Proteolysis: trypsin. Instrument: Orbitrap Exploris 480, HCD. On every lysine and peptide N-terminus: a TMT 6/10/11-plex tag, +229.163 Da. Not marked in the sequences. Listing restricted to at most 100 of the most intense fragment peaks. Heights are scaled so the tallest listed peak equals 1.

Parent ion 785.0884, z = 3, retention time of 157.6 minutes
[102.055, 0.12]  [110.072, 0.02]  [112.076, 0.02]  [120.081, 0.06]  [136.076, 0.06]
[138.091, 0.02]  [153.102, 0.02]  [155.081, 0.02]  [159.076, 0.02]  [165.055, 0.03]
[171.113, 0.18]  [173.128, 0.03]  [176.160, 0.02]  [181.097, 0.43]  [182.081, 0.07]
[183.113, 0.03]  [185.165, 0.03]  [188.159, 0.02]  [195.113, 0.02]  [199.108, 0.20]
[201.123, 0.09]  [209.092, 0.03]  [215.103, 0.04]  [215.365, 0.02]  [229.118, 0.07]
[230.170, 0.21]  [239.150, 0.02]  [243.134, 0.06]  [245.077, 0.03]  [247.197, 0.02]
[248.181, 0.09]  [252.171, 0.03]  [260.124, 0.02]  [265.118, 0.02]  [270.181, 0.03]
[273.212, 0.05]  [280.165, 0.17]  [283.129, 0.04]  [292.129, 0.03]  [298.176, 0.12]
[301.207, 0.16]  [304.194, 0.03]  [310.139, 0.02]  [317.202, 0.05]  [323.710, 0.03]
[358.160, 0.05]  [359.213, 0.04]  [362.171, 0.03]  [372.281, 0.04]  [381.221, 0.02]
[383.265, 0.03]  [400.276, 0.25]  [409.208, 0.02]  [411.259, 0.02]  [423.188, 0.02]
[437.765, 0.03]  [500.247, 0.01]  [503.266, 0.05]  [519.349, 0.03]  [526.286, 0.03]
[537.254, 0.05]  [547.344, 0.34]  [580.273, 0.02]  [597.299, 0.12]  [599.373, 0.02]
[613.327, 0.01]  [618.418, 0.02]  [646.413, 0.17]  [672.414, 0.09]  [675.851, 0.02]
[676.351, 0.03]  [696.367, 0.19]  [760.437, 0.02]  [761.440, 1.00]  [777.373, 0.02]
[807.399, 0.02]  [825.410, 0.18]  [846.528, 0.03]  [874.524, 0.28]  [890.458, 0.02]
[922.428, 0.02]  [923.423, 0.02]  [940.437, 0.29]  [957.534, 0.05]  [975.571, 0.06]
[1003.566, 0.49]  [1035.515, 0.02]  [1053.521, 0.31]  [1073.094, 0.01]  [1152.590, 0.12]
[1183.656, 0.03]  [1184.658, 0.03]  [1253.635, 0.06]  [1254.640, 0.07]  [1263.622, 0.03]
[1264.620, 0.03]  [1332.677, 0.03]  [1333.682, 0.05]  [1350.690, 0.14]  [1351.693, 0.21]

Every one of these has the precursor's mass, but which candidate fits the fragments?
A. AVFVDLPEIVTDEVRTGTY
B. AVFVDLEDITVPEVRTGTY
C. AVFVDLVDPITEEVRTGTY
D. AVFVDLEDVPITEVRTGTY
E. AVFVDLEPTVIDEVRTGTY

E, i.e. AVFVDLEPTVIDEVRTGTY. Matches (b and y ions) = 13 for A, 14 for B, 11 for C, 14 for D and 18 for E.

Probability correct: 99%
Ions assigned: 102.055 [immonium E]; 120.081 [immonium F]; 136.076 [immonium Y]; 159.076 [TG internal]; 171.113 [PT-CO internal]; 173.128 [TV-CO internal]; 181.097 [PT-H2O internal]; 182.081 [y1]; 183.113 [TV-H2O internal]; 199.108 [PT internal]; 201.123 [TV internal]; 215.103 [VD internal]; 229.118 [DL internal]; 230.170 [intact tag]; 243.134 [LE internal]; 245.077 [DE internal]; 260.124 [TGT internal]; 265.118 [y2-H2O]; 273.212 [a1]; 280.165 [PTV-H2O internal]; 283.129 [y2]; 298.176 [PTV internal]; 301.207 [b1]; 358.160 [DLE internal]; 362.171 [FVD internal]; 372.281 [a2]; 400.276 [b2]; 411.259 [PTVI internal]; 423.188 [y4-H2O]; 500.247 [DEVR internal]; 519.349 [a3]; 526.286 [PTVID internal]; 547.344 [b3]; 580.273 [y5-NH3]; 597.299 [y5]; 618.418 [a4]; 646.413 [b4]; 675.851 [y12(2+)]; 676.351 [y12(2+) M+1]; 696.367 [y6]; 761.440 [b5]; 807.399 [y7-H2O]; 825.410 [y7]; 846.528 [a6]; 874.524 [b6]; 922.428 [y8-H2O]; 923.423 [y8-H2O M+1]; 940.437 [y8]; 975.571 [a7]; 1003.566 [b7]; 1035.515 [y9-H2O]; 1053.521 [y9]; 1152.590 [y10]; 1183.656 [b9-H2O]; 1184.658 [b9-H2O M+1]; 1253.635 [y11]; 1254.640 [y11 M+1]; 1332.677 [y12-H2O]; 1333.682 [y12-H2O M+1]; 1350.690 [y12]; 1351.693 [y12 M+1]